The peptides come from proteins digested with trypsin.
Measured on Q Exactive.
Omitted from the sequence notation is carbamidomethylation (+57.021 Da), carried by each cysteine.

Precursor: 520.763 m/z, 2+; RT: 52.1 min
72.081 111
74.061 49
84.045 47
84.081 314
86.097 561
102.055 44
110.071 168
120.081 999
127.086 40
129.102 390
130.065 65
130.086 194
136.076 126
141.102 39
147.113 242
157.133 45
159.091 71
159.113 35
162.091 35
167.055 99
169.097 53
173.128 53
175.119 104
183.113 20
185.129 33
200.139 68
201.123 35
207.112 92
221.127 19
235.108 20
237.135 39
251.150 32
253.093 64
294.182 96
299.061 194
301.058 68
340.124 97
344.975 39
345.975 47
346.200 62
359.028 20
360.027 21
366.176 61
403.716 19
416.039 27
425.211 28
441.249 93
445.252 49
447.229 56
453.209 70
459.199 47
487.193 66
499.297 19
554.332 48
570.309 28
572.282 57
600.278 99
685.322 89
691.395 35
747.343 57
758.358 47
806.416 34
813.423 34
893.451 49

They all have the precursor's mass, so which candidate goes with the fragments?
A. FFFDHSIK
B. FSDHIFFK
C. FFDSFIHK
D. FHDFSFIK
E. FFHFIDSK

The peptide is FSDHIFFK (B).

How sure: 99%
Matched peaks:
y1	147.113
y2	294.182
y3	441.249
y4	554.332
y5	691.395
y5++	346.200
y6	806.416
y6++	403.716
y7	893.451
y7++	447.229
b2	235.108
b4	487.193
b5	600.278
b6	747.343
y1-H2O	129.102
y1-NH3	130.086
a2	207.112
a4	459.199
a5	572.282
HI internal	251.150
DH internal	253.093
SDH internal	340.124
DHI internal	366.176
SDHI internal	453.209
imm K-NH3	84.081
imm L/I	86.097
imm H	110.071
imm F	120.081